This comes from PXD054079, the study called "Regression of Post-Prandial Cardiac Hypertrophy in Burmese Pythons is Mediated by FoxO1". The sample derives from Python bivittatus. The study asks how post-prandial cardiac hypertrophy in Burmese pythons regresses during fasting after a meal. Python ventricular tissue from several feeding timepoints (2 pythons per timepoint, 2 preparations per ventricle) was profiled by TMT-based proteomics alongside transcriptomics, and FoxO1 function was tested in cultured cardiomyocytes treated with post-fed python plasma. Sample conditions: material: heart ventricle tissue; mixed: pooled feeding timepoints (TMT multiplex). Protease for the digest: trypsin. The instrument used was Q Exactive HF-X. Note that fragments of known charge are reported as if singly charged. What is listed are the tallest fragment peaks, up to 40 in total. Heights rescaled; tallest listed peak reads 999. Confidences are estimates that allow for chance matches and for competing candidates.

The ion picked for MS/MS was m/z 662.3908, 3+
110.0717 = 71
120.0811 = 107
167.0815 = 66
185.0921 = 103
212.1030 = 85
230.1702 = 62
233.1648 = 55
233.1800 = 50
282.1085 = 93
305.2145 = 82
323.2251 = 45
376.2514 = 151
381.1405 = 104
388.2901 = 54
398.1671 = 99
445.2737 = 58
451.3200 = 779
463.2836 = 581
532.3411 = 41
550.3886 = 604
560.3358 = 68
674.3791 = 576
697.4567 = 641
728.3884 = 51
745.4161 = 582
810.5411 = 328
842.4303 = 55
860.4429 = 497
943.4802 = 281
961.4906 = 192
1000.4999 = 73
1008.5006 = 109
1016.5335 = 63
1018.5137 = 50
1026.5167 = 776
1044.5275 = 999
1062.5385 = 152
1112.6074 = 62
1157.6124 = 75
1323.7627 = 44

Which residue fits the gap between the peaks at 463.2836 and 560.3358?
The peaks are 97.0522 apart, matching proline (P) with residue mass 97.0528.

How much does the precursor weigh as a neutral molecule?
The value is 1984.151 Da, the product of (m/z − 1.00728) and 3.

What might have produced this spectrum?
(tmtpro)-ASPNADTTILFVK(tmtpro)
Probability correct: 99%

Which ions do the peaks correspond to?
  451.3200 y1
  550.3886 y2
  697.4567 y3
  810.5411 y4
  376.2514 b1
  463.2836 b2
  560.3358 b3
  674.3791 b4
  745.4161 b5
  860.4429 b6
  961.4906 b7
  1062.5385 b8
  445.2737 b2-H2O
  728.3884 b5-NH3
  842.4303 b6-H2O
  943.4802 b7-H2O
  1044.5275 b8-H2O
  1157.6124 b9-H2O
  532.3411 a3
  167.0815 int SP-H2O
  185.0921 int SP
  212.1030 int PN
  398.1671 int PNAD
  120.0811 immonium F
  305.2145 intact tag

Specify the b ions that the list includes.
b1, b2, b3, b4, b5, b6, b7 and b8.

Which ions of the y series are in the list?
y1, y2, y3 and y4.

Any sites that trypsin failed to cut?
None present.

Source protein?
Translocon-associated protein subunit alpha (SSR1, A0A9F3W169), residues 84 to 96.